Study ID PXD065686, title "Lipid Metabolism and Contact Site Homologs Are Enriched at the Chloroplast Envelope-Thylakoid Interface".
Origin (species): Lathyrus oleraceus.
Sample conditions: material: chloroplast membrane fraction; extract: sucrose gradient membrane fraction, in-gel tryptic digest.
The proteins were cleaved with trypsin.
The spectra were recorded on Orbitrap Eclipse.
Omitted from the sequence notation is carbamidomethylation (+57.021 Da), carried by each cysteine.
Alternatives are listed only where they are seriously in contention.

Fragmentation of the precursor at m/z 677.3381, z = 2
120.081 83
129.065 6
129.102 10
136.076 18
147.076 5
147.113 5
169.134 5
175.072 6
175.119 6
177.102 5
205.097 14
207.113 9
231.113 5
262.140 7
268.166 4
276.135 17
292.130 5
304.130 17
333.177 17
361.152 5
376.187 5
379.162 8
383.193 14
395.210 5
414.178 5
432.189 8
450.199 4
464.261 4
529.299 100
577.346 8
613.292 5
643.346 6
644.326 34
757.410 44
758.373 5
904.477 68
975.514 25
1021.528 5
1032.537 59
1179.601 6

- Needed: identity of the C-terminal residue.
  Lysine, K.

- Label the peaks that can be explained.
  120.081,immonium F
129.065,internal GA
129.102,y1-H2O+
147.076,a2+
147.113,y1+
175.072,b2+
177.102,internal FG-CO
205.097,internal FG
262.140,y2+
268.166,internal PVA
276.135,internal FGA
292.130,internal SFG
304.130,b3-H2O+
333.177,y3+
361.152,b4-H2O+
376.187,internal FLD
379.162,b4+
383.193,internal DPVA
432.189,b5-H2O+
450.199,b5+
529.299,y5+
644.326,y6+
757.410,y7+
904.477,y8+
975.514,y9+
1032.537,y10+
1179.601,y11+

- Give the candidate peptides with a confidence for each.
  SSFGAFLDPVADK 99%

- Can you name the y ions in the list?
  y1, y2, y3, y5, y6, y7, y8, y9, y10 and y11.

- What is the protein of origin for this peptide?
  phosphoenolpyruvate carboxylase (KIW84_051095, A0A9D5ADA2, Pisum sativum), residues 141 to 153; number of other genes with the same peptide: 17.

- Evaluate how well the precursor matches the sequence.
  A theoretical m/z of 677.3379 puts the error at +0.3 ppm.